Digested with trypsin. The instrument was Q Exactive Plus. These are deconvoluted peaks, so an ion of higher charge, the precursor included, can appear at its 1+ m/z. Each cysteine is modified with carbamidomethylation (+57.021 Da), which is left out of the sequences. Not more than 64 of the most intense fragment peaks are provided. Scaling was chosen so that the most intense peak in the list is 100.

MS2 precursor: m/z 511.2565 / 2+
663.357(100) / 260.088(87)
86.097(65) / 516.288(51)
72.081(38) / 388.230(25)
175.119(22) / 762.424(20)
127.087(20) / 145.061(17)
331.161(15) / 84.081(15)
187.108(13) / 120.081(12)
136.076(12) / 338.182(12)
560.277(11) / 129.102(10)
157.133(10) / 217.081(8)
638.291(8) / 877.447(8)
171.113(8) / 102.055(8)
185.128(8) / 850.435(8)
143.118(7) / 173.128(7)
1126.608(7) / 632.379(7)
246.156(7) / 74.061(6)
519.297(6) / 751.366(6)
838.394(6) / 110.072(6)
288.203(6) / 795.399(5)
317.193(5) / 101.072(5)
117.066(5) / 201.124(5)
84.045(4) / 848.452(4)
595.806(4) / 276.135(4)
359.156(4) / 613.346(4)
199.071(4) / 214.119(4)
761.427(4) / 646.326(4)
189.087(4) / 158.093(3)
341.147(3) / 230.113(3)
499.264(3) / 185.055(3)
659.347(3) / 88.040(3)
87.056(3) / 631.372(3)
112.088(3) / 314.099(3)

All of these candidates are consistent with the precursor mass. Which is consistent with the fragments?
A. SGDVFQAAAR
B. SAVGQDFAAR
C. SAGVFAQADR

The answer is SGDVFQAAAR, option A. How many b and y ions match? 11 for A, 3 for B and 2 for C.

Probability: 0.99
Matched peaks: y1 175.119 | y2 246.156 | y3 317.193 | y4 388.230 | y5 516.288 | y6 663.357 | y7 762.424 | y8 877.447 | b2 145.061 | b3 260.088 | b4 359.156 | y1-NH3 158.093 | y5-NH3 499.264 | y6-NH3 646.326 | b4-H2O 341.147 | a2 117.066 | a4 331.161 | internal-AAA 214.119 | internal-FQ 276.135 | V immonium 72.081 | Q-NH3 immonium 84.045 | D immonium 88.040 | Q immonium 101.072 | R-NH3 immonium 112.088 | F immonium 120.081